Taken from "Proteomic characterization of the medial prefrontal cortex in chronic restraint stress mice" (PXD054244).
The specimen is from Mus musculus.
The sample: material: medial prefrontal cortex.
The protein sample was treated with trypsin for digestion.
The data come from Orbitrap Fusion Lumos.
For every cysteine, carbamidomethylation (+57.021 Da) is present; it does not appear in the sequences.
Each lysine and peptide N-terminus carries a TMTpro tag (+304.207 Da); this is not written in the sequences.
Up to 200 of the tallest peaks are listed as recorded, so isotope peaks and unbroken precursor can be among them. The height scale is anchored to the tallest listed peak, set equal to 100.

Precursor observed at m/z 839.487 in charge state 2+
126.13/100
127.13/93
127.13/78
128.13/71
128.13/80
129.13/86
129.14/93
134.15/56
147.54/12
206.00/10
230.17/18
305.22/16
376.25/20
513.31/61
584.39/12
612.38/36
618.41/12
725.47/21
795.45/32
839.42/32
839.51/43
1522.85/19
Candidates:
1. AHVIGTPCSK 0.99
Calculated mass: 1676.9529 Da; Share of listed intensity explained: 84%; Cleavages seen: 5 of 9; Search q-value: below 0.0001; Protein match: Oligodendrocyte-myelin glycoprotein (Omg, Q63912)
Peak assignments:
795.45  y4
376.25  b1
513.31  b2
612.38  b3
725.47  b4
584.39  a3
126.13  reporter
127.13  reporter
127.13  reporter
128.13  reporter
128.13  reporter
129.13  reporter
129.14  reporter
134.15  reporter